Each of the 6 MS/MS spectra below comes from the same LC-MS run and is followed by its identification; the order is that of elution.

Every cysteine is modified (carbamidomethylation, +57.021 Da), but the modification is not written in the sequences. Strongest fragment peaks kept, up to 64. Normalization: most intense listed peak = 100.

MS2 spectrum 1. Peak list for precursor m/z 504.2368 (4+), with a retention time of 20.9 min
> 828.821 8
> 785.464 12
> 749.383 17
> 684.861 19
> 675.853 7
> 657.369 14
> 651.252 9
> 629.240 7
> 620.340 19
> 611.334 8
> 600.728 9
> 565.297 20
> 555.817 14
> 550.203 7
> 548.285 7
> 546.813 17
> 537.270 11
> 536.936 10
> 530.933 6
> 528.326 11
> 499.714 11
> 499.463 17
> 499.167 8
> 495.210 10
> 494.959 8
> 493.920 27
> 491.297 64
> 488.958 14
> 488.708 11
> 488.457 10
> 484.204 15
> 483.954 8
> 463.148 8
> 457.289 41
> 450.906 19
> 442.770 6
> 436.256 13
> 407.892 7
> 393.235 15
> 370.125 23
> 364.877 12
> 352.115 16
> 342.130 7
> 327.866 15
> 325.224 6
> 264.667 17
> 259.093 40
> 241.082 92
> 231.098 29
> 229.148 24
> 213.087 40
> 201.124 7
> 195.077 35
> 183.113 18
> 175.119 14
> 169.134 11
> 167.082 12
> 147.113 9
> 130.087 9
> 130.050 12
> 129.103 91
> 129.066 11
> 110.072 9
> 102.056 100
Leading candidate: EEEEEEEEPVKEAPGKR
Chance of being right: 0.99
Alternatives: none in contention
Calculated monoisotopic mass: 2012.9175 Da | Error: +0.3 ppm | Species: Homo sapiens
Annotation: 175.119 (y1) | 457.289 (y4) | 229.148 (y4^2+) | 528.326 (y5) | 264.667 (y5^2+) | 657.369 (y6) | 785.464 (y7) | 393.235 (y7^2+) | 442.770 (y8^2+) | 491.297 (y9^2+) | 327.866 (y9^3+) | 555.817 (y10^2+) | 620.340 (y11^2+) | 684.861 (y12^2+) | 749.383 (y13^2+) | 259.093 (b2) | 546.813 (y10-H2O^2+) | 611.334 (y11-H2O^2+) | 675.853 (y12-H2O^2+) | 241.082 (b2-H2O) | 370.125 (b3-H2O) | 499.167 (b4-H2O) | 102.056 (a1) | 231.098 (a2) | 325.224 (int(PVK))

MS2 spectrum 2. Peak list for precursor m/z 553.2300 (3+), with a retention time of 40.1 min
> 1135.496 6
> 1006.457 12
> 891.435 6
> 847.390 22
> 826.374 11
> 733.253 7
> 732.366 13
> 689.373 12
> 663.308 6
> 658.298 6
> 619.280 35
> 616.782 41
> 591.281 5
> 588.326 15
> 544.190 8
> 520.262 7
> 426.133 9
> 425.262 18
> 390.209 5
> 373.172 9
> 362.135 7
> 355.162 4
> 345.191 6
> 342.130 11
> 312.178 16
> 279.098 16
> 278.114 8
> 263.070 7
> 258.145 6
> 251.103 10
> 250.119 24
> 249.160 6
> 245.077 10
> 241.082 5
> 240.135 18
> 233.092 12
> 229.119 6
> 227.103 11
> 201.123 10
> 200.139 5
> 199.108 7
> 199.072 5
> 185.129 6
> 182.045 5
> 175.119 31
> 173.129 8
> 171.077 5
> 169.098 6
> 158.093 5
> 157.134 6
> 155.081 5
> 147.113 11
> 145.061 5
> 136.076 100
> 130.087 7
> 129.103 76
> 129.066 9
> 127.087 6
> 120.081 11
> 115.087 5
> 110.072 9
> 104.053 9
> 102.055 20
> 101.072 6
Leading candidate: YDM[+15.9949]PEDSDTYLHR
Chance of being right: 0.99
Alternatives: none in contention
Calculated monoisotopic mass: 1656.6726 Da | Error: -2.7 ppm
Annotation: 175.119 (y1) | 312.178 (y2) | 425.262 (y3) | 588.326 (y4) | 689.373 (y5) | 345.191 (y5^2+) | 891.435 (y7) | 1006.457 (y8) | 1135.496 (y9) | 616.782 (y10^2+) | 279.098 (b2) | 426.133 (b3) | 158.093 (y1-NH3) | 362.135 (b3-CH4SO) | 251.103 (a2) | 342.130 (int(PED)) | 544.190 (int(PEDSD)) | 102.055 (imm. E) | 104.053 (imm. M) | 110.072 (imm. H) | 136.076 (imm. Y)

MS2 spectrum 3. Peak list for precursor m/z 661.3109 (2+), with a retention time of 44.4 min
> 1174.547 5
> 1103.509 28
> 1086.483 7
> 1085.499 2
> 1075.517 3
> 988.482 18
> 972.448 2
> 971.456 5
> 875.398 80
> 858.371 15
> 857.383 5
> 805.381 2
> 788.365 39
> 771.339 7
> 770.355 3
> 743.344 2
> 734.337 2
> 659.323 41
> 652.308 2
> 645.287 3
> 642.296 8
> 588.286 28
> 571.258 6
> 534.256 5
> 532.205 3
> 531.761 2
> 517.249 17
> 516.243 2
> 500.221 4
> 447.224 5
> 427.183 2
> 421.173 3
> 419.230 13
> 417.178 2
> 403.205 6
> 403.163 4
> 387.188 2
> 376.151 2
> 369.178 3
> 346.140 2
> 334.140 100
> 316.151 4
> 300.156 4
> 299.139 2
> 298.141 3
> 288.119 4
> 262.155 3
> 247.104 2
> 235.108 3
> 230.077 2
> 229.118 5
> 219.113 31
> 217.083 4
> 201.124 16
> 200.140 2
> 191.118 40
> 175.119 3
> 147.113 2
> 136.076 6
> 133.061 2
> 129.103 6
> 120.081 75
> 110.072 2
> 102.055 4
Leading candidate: FADLSEAANRNN
Chance of being right: 0.99
Alternatives: none in contention
Calculated monoisotopic mass: 1320.6058 Da | Error: +1.1 ppm | Species: Homo sapiens
Annotation: 133.061 (y1) | 247.104 (y2) | 403.205 (y3) | 517.249 (y4) | 588.286 (y5) | 659.323 (y6) | 788.365 (y7) | 875.398 (y8) | 988.482 (y9) | 1103.509 (y10) | 1174.547 (y11) | 219.113 (b2) | 334.140 (b3) | 447.224 (b4) | 534.256 (b5) | 734.337 (b7) | 805.381 (b8) | 1075.517 (b10) | 230.077 (y2-NH3) | 500.221 (y4-NH3) | 571.258 (y5-NH3) | 642.296 (y6-NH3) | 770.355 (y7-H2O) | 771.339 (y7-NH3) | 857.383 (y8-H2O) | 858.371 (y8-NH3) | 971.456 (y9-NH3) | 1085.499 (y10-H2O) | 1086.483 (y10-NH3) | 516.243 (b5-H2O) | 645.287 (b6-H2O) | 191.118 (a2) | 419.230 (a4) | 652.308 (precursor-H2O^2+) | 201.124 (int(LS)) | 217.083 (int(SE)) | 229.118 (int(DL)) | 288.119 (int(SEA)) | 298.141 (int(DLS-H2O)) | 300.156 (int(ADL)) | 316.151 (int(DLS)) | 387.188 (int(ADLS)) | 102.055 (imm. E) | 120.081 (imm. F)

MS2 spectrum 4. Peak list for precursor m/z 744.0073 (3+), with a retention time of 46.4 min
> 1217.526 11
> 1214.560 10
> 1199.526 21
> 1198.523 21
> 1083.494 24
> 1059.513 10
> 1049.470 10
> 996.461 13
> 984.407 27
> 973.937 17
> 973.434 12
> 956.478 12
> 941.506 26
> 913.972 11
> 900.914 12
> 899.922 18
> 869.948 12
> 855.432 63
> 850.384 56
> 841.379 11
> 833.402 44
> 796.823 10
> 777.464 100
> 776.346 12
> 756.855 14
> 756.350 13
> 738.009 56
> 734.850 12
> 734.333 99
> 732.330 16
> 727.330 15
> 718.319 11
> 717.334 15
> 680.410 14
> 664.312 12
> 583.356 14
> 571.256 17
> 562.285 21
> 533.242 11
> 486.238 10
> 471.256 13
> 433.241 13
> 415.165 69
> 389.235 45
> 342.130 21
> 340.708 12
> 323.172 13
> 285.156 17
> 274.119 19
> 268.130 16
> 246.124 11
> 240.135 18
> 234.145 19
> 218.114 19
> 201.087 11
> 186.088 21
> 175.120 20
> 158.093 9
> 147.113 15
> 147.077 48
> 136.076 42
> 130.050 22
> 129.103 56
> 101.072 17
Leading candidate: QGVM[+15.9949]VGMGQKDSYVGDEAQSK
Chance of being right: 0.99
Alternatives: none in contention
Calculated monoisotopic mass: 2229.0042 Da | Error: -1.8 ppm
Annotation: 147.113 (y1) | 234.145 (y2) | 433.241 (y4) | 562.285 (y5) | 734.333 (y7) | 833.402 (y8) | 996.461 (y9) | 1083.494 (y10) | 1198.523 (y11) | 756.350 (y14^2+) | 850.384 (y16^2+) | 899.922 (y17^2+) | 973.434 (y18^2+) | 186.088 (b2) | 285.156 (b3) | 776.346 (b8) | 129.103 (y1-H2O) | 533.242 (y10-H2O^2+) | 841.379 (y16-H2O^2+) | 268.130 (b3-NH3) | 415.165 (b4-NH3) | 571.256 (b6-NH3) | 1217.526 (b12-NH3) | 101.072 (a1) | 158.093 (a2) | 738.009 (precursor-H2O^3+) | 201.087 (int(EA)) | 136.076 (imm. Y) | 756.855 (y14^2+ M+1) | 973.937 (y18^2+ M+1) | 1199.526 (y11 M+1)

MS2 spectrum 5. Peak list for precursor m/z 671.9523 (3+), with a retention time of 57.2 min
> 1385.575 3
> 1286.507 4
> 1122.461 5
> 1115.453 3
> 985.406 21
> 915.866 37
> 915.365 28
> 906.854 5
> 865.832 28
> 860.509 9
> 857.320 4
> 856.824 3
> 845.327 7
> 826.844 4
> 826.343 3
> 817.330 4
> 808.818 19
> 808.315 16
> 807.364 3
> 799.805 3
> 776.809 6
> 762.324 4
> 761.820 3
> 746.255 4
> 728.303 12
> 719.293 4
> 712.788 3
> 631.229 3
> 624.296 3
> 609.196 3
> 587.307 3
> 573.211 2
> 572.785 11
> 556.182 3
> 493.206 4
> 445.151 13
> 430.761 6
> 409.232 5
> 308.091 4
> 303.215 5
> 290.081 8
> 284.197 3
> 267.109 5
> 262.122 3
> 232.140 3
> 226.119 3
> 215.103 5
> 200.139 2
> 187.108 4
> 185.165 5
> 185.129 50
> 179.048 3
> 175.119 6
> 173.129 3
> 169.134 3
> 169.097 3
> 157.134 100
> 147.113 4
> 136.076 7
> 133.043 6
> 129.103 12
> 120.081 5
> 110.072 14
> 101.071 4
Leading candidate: AIVDCGFEHPSEVQHEC
Chance of being right: 0.99
Alternatives: none in contention
Calculated monoisotopic mass: 2012.8357 Da | Error: -0.3 ppm
Annotation: 179.048 (y1) | 308.091 (y2) | 445.151 (y3) | 573.211 (y4) | 985.406 (y8) | 493.206 (y8^2+) | 1122.461 (y9) | 728.303 (y12^2+) | 808.315 (y13^2+) | 865.832 (y14^2+) | 915.365 (y15^2+) | 185.129 (b2) | 284.197 (b3) | 290.081 (y2-H2O) | 556.182 (y4-NH3) | 719.293 (y12-H2O^2+) | 799.805 (y13-NH3^2+) | 856.824 (y14-H2O^2+) | 857.320 (y14-NH3^2+) | 906.854 (y15-NH3^2+) | 157.134 (a2) | 187.108 (int(VD-CO)) | 215.103 (int(VD)) | 267.109 (int(EH)) | 101.071 (imm. Q) | 110.072 (imm. H) | 120.081 (imm. F) | 133.043 (imm. C(cam)) | 808.818 (y13^2+ M+1) | 915.866 (y15^2+ M+1)

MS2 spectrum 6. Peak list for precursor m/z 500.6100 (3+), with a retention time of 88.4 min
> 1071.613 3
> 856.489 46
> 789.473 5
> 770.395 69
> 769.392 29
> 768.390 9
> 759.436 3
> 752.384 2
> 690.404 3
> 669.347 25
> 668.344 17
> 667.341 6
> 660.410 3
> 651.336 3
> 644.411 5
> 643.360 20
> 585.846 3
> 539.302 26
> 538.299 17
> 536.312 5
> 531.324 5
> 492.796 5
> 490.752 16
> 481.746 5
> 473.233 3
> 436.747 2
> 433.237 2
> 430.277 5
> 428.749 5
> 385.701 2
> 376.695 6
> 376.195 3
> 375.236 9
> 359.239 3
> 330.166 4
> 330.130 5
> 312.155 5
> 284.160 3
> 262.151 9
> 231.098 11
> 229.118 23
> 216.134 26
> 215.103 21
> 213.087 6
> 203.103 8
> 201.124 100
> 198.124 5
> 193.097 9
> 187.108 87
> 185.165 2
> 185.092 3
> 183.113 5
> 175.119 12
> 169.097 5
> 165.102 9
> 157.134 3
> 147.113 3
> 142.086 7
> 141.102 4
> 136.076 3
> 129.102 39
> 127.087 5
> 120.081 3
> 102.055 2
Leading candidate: DVDVSKPDLTAALR
Chance of being right: 0.99
Alternatives: none in contention
Calculated monoisotopic mass: 1498.7991 Da | Error: +6.0 ppm | Species: Homo sapiens
Annotation: 175.119 (y1) | 359.239 (y3) | 430.277 (y4) | 531.324 (y5) | 644.411 (y6) | 759.436 (y7) | 856.489 (y8) | 428.749 (y8^2+) | 492.796 (y9^2+) | 1071.613 (y10) | 536.312 (y10^2+) | 585.846 (y11^2+) | 643.360 (y12^2+) | 215.103 (b2) | 330.130 (b3) | 187.108 (a2) | 312.155 (int(DLT-H2O)) | 330.166 (int(DLT))

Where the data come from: Sample: Homo sapiens. Recorded for this sample: strain: K562; material: nuclear fraction; extract: total protein; method: nanoLC-MS/MS Q Exactive Plus, data-dependent. The spectra were recorded with HCD fragmentation.